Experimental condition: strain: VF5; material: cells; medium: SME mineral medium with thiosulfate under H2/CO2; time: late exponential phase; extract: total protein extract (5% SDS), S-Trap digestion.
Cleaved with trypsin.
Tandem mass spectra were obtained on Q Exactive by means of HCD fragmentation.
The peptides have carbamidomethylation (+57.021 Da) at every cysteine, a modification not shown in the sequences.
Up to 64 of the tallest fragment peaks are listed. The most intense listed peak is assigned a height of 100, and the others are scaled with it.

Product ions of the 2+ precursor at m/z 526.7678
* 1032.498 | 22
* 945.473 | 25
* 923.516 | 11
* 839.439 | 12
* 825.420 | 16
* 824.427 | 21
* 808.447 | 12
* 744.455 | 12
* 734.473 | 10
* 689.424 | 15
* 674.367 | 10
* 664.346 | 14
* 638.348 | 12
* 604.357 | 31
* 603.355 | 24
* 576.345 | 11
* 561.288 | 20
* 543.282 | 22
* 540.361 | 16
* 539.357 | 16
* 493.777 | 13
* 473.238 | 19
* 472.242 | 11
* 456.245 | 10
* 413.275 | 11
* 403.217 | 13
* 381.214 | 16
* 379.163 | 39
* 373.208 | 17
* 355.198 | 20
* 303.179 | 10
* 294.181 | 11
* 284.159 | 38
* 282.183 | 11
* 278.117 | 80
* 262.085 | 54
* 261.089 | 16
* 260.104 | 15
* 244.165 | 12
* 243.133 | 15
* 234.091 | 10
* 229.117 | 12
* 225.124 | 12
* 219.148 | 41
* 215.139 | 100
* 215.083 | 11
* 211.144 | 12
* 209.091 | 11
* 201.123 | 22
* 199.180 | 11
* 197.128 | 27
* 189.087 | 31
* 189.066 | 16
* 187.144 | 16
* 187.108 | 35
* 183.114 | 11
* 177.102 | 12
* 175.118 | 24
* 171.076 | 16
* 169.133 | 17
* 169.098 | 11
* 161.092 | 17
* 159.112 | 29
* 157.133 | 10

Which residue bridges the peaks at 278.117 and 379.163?
The gap equals 101.046 and corresponds to threonine (T), which has a residue mass of 101.048.

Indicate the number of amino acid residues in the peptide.
Peptide length = 10 residues.

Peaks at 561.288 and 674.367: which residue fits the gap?
The peaks are 113.079 apart, matching leucine or isoleucine (L/I) with residue mass 113.084.

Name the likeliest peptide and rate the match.
STLTSAITCV
P(correct): 0.99

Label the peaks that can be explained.
mz,ion
278.117,y2
379.163,y3
189.087,b2
403.217,b4
561.288,b6
674.367,b7
260.104,y2-18
171.076,b2-18
284.159,b3-18
472.242,b5-18
161.092,a2
373.208,internal-LTSA